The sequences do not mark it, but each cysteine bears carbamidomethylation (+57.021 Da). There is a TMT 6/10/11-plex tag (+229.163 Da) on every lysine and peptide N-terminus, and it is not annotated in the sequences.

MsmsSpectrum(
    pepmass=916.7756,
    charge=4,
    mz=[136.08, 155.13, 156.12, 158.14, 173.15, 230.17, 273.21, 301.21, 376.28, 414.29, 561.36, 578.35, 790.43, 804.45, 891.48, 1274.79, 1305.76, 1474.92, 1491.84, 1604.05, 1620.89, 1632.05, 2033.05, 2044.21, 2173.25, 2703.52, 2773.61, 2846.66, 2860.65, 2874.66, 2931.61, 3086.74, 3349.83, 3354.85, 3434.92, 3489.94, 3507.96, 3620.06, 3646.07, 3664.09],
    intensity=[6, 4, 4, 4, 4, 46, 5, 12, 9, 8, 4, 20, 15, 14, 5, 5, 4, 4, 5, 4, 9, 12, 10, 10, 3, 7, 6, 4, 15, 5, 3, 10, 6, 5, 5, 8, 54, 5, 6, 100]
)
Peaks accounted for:
y1: 376.28
y3: 578.35
y5: 790.43
y6: 891.48
y8: 1305.76
y9: 1491.84
y10: 1620.89
y14: 2033.05
y17: 2860.65
b1: 301.21
b2: 414.29
b3: 561.36
b5: 804.45
b7: 1274.79
b8: 1632.05
b12: 2044.21
b13: 2173.25
b16: 2773.61
b17: 2874.66
b19: 3086.74
a1: 273.21
a8: 1604.05
a17: 2846.66
p: 3664.09
cleaved tag: 230.17
ID: ALFQDIKKPAEDEWGKTPDAMK 0.99
Calculated monoisotopic mass: 3663.0720 Da; Backbone bonds with an ion: 13 of 21; Order not shown by the fragments: Q4-D5, I6-K7, P9-D12, G15-K16, P18-D19, A20-M21

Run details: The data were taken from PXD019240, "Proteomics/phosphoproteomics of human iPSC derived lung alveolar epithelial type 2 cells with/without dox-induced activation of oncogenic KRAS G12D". This sample is of Homo sapiens origin. Conditions of this sample: strain: iPSC line with NKX2-1 GFP and SFTPC tdTomato reporters; material: iPSC-derived alveolar epithelial type 2 cells; genotype: doxycycline-inducible KRAS G12D in AAVS1; extract: whole proteome; tmt mix: doxycycline vs vehicle. Protein digestion was performed with trypsin. Instrument: Q Exactive HF-X. These are deconvoluted peaks, so an ion of higher charge, the precursor included, can appear at its 1+ m/z.